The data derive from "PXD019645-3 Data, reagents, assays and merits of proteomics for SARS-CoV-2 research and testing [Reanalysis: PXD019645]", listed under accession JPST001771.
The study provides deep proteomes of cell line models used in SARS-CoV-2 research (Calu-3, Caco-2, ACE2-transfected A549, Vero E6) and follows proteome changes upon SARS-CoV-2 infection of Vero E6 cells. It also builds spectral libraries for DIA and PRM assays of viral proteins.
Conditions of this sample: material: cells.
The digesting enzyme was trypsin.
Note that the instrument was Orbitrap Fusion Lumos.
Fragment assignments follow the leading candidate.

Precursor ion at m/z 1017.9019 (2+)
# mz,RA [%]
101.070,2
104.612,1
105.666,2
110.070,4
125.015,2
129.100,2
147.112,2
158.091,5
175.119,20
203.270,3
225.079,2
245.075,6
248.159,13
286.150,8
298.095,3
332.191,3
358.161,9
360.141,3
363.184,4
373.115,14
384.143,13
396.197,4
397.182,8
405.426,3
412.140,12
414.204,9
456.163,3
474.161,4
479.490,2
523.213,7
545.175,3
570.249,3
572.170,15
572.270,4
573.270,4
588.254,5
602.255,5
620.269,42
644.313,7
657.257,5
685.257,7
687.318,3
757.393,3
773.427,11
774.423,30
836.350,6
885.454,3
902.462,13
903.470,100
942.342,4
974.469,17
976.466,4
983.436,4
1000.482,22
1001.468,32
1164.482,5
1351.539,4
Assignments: 620.269 -> y5 | 572.170 -> b5 | 373.115 -> int. PC(+57.02)D | 248.159 -> y2 | 384.143 -> a4 | 412.140 -> b4 | 523.213 -> y4 | 685.257 -> b6 | 836.350 -> y7 | 657.257 -> a6 | 602.255 -> y5-H2O | 1164.482 -> y10 | 110.070 -> Imm-H | 942.342 -> b9 | 363.184 -> y3 | 474.161 -> int. SEPC(+57.02) | 147.112 -> y1 | 101.070 -> Imm-Q | 129.100 -> y1-H2O
ID: C(+57.02)GGHC(+57.02)IGEAQESEPC(+57.02)DTK
Confidence in the match: confident, 99%
Monoisotopic mass: 2033.7877 Da; Error: +0.7 ppm; Observed mass: 2033.789 Da; Residues the ladder does not order: C1-H4, G7-E8, Q10-E11, S12-E13